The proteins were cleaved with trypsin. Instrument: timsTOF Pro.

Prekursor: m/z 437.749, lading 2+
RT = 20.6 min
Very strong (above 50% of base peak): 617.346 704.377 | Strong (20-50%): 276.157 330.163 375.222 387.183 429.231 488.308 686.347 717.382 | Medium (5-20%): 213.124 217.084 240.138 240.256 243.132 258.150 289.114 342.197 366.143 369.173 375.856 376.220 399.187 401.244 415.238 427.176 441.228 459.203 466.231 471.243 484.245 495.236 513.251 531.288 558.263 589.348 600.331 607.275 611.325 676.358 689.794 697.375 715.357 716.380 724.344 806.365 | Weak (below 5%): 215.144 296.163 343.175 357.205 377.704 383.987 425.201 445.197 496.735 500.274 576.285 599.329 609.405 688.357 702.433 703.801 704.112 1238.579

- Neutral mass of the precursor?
  873.483 Da, which is the difference m/z − 1.00728 multiplied by 2.

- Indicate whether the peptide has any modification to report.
  Yes: carbamidomethylation on the N-terminus.

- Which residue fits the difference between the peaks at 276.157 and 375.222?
  The gap is 99.065, which matches valine (V), residue mass 99.068.

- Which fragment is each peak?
  b2-H2O = 240.138; int(EI) = 243.132; b2 = 258.150; y2 = 276.157; int(SEI) = 330.163; b3-H2O = 369.173; y3 = 375.222; b3 = 387.183; parent-NH3²⁺ = 429.231; int(EIVE) = 471.243; y4 = 488.308; b4 = 500.274; b5 = 599.329; y5-NH3 = 600.331; y5 = 617.346; y6 = 704.377

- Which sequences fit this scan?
    [Carbamidomethyl]-LSEIVEK (prob. 0.90)

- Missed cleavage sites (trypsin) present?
  Zero missed sites.

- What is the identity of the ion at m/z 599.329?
  mz=599.329; ion=b5; description=the first 5 residues (LSEIV), charge 1+